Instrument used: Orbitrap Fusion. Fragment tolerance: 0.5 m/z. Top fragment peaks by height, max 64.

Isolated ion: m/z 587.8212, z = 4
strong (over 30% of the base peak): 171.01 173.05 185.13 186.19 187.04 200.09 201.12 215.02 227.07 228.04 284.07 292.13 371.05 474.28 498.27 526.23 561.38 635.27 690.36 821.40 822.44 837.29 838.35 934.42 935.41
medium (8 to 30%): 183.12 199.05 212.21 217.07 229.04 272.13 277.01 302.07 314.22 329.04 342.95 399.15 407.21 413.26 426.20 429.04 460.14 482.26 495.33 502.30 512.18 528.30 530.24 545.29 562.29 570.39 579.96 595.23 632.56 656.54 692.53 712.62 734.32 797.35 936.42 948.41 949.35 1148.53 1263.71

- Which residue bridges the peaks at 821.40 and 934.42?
  The match is leucine or isoleucine (L/I): gap 113.02, residue mass 113.08.

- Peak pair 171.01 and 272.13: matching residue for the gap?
  The interval measures 101.12 and matches threonine (T), residue mass 101.05.

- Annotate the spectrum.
  - y2, 292.13
- y3, 407.21
- y5, 635.27
- y6, 734.32
- y7, 821.40
- y8, 934.42
- y10, 1148.53
- y11, 1263.71
- y11²⁺, 632.56
- b2, 171.01
- b3, 272.13
- b5, 474.28
- y7 iso1, 822.44
- y8 iso1, 935.41

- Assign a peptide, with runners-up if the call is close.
  AVTAMGILNTIDTLLSVVEDHK(+8)
How sure: 0.99

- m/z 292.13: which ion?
  m/z 292.13 is assigned as y2, that is, the last 2 residues (HK), charge 1+.

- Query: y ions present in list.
  y2, y3, y5, y6, y7, y8, y10 and y11.

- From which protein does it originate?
  Importin-7 (IPO7, O95373), residues 605 to 626.